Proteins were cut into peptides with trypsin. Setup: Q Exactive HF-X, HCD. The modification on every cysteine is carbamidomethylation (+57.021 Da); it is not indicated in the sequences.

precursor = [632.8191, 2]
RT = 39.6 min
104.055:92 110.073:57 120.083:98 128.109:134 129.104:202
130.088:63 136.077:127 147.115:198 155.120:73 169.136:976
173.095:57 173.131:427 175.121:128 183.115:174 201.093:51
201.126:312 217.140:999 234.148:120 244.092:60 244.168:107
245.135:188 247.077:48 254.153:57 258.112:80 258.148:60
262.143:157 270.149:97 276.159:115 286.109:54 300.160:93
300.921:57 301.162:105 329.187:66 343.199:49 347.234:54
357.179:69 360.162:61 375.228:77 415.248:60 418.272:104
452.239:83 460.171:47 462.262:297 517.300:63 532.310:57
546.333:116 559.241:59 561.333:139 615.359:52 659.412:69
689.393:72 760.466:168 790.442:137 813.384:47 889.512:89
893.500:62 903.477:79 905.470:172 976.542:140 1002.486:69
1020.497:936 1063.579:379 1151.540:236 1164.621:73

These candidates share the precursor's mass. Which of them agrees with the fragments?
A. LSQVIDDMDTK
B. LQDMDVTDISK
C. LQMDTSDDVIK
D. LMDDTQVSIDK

Answer: D, LMDDTQVSIDK. Matched b and y fragment ions: 4 for A, 6 for B, 2 for C and 12 for D.

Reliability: firm, 99%
Fragment assignments:
147.12	y(1)
262.14	y(2)
375.23	y(3)
462.26	y(4)
561.33	y(5)
689.39	y(6)
790.44	y(7)
905.47	y(8)
1020.50	y(9)
1151.54	y(10)
245.14	b(2)
360.16	b(3)
129.10	y(1)-18
130.09	y(1)-17
1002.49	y(9)-18
217.14	a(2)
329.19	internal TQV
460.17	internal DDTQ
104.06	M immonium
Further peaks fit a co-eluting peptide: VTSSETIQALSK, 2+, precursor 632.36. Ions: b(2) 201.13, y(2) 234.15, y(3) 347.23, y(4) 418.27, y(5) 546.33, y(7) 760.47, y(8) 889.51, y(9) 976.54, y(10) 1063.58, y(11) 1164.62